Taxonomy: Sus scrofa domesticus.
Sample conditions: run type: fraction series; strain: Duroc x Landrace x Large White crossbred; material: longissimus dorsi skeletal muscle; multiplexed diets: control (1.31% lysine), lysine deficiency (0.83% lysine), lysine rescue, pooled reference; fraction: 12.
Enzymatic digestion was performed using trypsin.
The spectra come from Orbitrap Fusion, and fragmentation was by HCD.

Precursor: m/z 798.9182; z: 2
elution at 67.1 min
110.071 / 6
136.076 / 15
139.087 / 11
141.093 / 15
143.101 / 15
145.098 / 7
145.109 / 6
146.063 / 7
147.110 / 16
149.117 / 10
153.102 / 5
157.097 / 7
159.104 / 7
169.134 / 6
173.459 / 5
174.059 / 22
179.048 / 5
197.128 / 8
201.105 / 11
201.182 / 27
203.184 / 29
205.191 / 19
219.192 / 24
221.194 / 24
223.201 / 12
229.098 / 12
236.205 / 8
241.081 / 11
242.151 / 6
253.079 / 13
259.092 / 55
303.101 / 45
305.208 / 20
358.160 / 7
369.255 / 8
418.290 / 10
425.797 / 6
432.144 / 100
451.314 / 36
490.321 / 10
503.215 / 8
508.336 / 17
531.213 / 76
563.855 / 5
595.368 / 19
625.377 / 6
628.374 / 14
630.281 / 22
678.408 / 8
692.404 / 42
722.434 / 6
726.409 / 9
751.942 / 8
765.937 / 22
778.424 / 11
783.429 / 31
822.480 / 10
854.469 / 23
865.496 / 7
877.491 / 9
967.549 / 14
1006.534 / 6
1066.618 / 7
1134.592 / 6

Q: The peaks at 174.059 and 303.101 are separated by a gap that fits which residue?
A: A residue mass of 129.043, that of glutamate (E), matches the observed gap of 129.042.

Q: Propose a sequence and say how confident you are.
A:
#1 [+42.0106]-MEEVVIAGMSGK[+304.2054], probability 99%

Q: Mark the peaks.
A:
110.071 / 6 none
136.076 / 15 none
139.087 / 11 none
141.093 / 15 none
143.101 / 15 none
145.098 / 7 none
145.109 / 6 none
146.063 / 7 a1
147.110 / 16 none
149.117 / 10 none
153.102 / 5 none
157.097 / 7 none
159.104 / 7 none
169.134 / 6 none
173.459 / 5 none
174.059 / 22 b1
179.048 / 5 none
197.128 / 8 none
201.105 / 11 none
201.182 / 27 none
203.184 / 29 none
205.191 / 19 none
219.192 / 24 none
221.194 / 24 none
223.201 / 12 none
229.098 / 12 none
236.205 / 8 none
241.081 / 11 internal-EE-H2O
242.151 / 6 internal-IAG
253.079 / 13 none
259.092 / 55 internal-EE
303.101 / 45 b2
305.208 / 20 none
358.160 / 7 internal-EEV
369.255 / 8 none
418.290 / 10 none
425.797 / 6 none
432.144 / 100 b3
451.314 / 36 y1
490.321 / 10 none
503.215 / 8 a4
508.336 / 17 y2
531.213 / 76 b4
563.855 / 5 none
595.368 / 19 y3
625.377 / 6 none
628.374 / 14 none
630.281 / 22 b5
678.408 / 8 none
692.404 / 42 none
722.434 / 6 none
726.409 / 9 y4
751.942 / 8 none
765.937 / 22 none
778.424 / 11 none
783.429 / 31 y5
822.480 / 10 none
854.469 / 23 y6
865.496 / 7 none
877.491 / 9 none
967.549 / 14 y7
1006.534 / 6 none
1066.618 / 7 y8
1134.592 / 6 none

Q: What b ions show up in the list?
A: b1, b2, b3, b4 and b5.

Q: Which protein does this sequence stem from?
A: Fatty acid synthase (A0A4X1U8L3), residues 1 to 12 (not unique: other genes encoding it, 6).

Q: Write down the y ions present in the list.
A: y1, y2, y3, y4, y5, y6, y7 and y8.